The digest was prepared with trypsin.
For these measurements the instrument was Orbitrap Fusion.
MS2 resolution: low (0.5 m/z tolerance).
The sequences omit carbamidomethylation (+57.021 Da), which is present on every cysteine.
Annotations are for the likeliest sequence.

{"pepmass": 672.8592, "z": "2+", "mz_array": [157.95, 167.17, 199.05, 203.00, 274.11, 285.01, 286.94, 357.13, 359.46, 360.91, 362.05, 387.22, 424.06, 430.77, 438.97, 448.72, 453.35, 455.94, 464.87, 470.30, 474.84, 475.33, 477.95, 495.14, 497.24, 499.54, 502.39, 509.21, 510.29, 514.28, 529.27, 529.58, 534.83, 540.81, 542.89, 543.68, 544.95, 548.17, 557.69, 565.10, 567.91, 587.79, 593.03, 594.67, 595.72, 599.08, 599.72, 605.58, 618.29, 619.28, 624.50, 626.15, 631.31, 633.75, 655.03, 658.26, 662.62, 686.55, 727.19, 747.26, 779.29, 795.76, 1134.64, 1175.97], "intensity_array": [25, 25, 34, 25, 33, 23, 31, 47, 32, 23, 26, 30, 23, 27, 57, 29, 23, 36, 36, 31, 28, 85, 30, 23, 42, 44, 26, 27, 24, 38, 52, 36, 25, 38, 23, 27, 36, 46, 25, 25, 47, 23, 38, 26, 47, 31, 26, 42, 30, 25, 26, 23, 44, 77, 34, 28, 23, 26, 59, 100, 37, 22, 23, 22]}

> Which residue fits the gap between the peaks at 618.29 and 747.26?
The gap amounts to 128.97; the matching residue is glutamate (E) at residue mass 129.04.

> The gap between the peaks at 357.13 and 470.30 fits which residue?
The gap equals 113.17 and corresponds to leucine or isoleucine (L/I), which has a residue mass of 113.08.

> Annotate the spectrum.
mz,ion
157.95,y_1-NH3+
274.11,y_2+
357.13,b_4+
470.30,b_5+
587.79,y_10++
618.29,y_5+
727.19,b_7+
747.26,y_6+

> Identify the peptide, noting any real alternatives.
VAADLKETNEVR, high, 98%

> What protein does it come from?
Uncharacterized protein (Tery_0600, Q118N0), residues 132 to 143.